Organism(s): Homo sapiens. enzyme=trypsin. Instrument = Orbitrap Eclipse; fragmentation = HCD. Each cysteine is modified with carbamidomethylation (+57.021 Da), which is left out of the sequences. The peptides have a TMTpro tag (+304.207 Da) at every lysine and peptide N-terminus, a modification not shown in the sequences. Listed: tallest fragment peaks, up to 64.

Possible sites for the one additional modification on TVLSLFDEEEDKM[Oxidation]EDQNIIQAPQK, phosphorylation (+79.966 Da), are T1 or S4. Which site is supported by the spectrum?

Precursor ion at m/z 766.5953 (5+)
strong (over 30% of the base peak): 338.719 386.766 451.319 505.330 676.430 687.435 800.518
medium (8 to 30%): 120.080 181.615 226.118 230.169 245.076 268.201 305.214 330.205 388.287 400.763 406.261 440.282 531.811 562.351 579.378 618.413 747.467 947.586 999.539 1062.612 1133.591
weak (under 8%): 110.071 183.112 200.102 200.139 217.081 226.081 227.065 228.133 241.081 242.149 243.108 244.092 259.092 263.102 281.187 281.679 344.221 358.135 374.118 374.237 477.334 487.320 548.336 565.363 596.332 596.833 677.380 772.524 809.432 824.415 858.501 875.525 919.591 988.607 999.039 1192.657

Supporting ion data: b1 at 406.261, b2 at 505.330 and b3 at 618.413. Fit: S4, not T1. The modification is assigned to S4: TVLS[Phospho]LFDEEEDKM[Oxidation]EDQNIIQAPQK.

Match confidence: firm
Peak assignments: 120.080 -> immonium F; 200.102 -> int. QA; 200.139 -> int. NI-28; 217.081 -> int. DE-28; 226.118 -> int. PQ; 227.065 -> int. DE-18; 228.133 -> int. NI; 241.081 -> int. EE-18; 242.149 -> int. IQ; 243.108 -> int. QN; 244.092 -> int. DQ; 245.076 -> int. DE; 259.092 -> int. EE; 263.102 -> int. FD; 281.679 -> y2-17^2+; 305.214 -> tag ion; 330.205 -> y3-17^2+; 338.719 -> y3^2+; 358.135 -> int. DQN; 374.118 -> int. DEE; 374.237 -> y4^2+; 406.261 -> b1; 451.319 -> y1; 477.334 -> a2; 487.320 -> b2-18; 505.330 -> b2; 548.336 -> int. DK; 562.351 -> y2-17; 579.378 -> y2; 618.413 -> b3; 676.430 -> y3; 677.380 -> int. EDK; 687.435 -> b4-98; 747.467 -> y4; 800.518 -> b5-98; 824.415 -> int. EDKM[Oxidation]; 858.501 -> y5-17; 875.525 -> y5; 947.586 -> b6-98; 988.607 -> y6; 999.039 -> b12-98^2+; 999.539 -> b12-98^2+ M+1; 1062.612 -> b7-98